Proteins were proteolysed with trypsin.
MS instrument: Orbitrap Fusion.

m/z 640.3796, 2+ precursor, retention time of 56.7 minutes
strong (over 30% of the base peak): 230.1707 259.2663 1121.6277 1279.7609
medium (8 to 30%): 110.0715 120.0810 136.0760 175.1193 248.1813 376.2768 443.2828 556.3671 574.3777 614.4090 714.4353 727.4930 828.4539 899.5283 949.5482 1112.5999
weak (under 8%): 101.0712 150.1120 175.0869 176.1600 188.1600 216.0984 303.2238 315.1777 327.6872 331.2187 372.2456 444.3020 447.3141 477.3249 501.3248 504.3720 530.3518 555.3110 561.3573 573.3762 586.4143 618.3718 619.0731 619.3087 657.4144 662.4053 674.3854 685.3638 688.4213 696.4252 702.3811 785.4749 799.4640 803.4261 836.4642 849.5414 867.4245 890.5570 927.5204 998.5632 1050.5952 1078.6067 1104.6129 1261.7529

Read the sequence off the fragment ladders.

A neutral mass of 1278.745 Da follows from the precursor at m/z 640.3796 with charge 2+.

Beginning at water plus a proton (19.018), read the y ions from the C-terminus:
y1 175.1193: +156.1015 = R
y(n) 836.4642: +661.3449 = residues left unassigned
y(n) 949.5482: +113.0840 = L/I
Gap from the last y ion to MH+: 330.20 = T with the terminal +229.16

b series, N-terminal end first, starting from the mass of a proton (1.007):
b1 331.2187: +330.2114 = T with the terminal +229.16
b2 444.3020: +113.0833 = L/I
b3 501.3248: +57.0228 = G
b4 614.4090: +113.0842 = L/I
b5 727.4930: +113.0840 = L/I
b6 890.5570: +163.0640 = Y
MH+ - H2O - last b ion: 371.18 = residues left unassigned

From b 890.5570, y 175.1193 and the neutral mass: 215.08 = tentatively N + T, or Q + S, order unknown

Result: (+229.16)-TLGLLY{215.08}R, incomplete where a mass is shown. Read L as L or I.

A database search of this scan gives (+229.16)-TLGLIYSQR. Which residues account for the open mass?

The gap of 215.08 is SQ, calculated 215.091.
Peptide mass: 1278.750 Da (calculated).

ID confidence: firm, 99%
Peak annotations: {"101.07": "immonium Q", "136.08": "immonium Y", "175.12": "y1", "230.17": "intact tag", "303.22": "a1", "331.22": "b1", "444.30": "b2", "501.32": "b3", "586.41": "a4", "614.41": "b4", "727.49": "b5", "836.46": "y7", "890.56": "b6", "949.55": "y8", "1279.76": "prec"}